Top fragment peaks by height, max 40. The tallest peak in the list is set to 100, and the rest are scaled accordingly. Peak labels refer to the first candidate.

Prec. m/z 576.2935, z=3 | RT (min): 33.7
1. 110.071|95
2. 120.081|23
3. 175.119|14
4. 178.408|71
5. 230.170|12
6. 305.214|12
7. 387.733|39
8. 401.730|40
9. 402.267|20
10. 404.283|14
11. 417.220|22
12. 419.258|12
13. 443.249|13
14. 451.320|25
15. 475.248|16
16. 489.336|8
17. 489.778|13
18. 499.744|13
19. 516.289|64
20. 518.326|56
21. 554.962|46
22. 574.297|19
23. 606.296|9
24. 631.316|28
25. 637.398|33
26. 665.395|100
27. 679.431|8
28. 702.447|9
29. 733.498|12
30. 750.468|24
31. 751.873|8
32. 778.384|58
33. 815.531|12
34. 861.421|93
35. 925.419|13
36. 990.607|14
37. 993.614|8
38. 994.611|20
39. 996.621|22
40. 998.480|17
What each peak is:
y1 +R	175.119
y4 +GGQ	417.220
y5 +V	516.289
y6 +D	631.316
y7 +F	778.384
y8 +M[Oxidation]	925.419
b1 +[TMTpro]-V	404.283
b2 +N	518.326
b3 +F	665.395
b4^2 +H	401.730
b5^2 +M[Oxidation]	475.248
b7^2 +FD	606.296
y8-CH4SO	861.421
y9-CH4SO	998.480
a3	637.398
prec-CH4SO^3	554.962
immonium H	110.071
immonium F	120.081
tag ion	305.214
Candidates:
- [TMTpro]-VNFHM[Oxidation]FDVGGQR [confident, 99%]
Mods: a TMTpro tag on the N-terminus and oxidation on M5 | Intensity explained: 66% | Cleavages seen: 9 of 11 | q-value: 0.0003 | Neutral mass: 1725.859 Da | Residues the ladder does not order: G9-Q11

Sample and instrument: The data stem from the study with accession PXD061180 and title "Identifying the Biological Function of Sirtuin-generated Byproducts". The sample originates from Homo sapiens. Sample conditions: strain: HCT116; material: cell lysate; extract: soluble fraction after 48-58 °C heat gradient; multiplexed treatments: water control, O-acetyl-ADP-ribose, ADP-ribose, nicotinamide, NAD, AMP (1 mM each). Proteolysis: trypsin. Acquisition details: instrument Orbitrap Fusion Lumos, fragmentation HCD.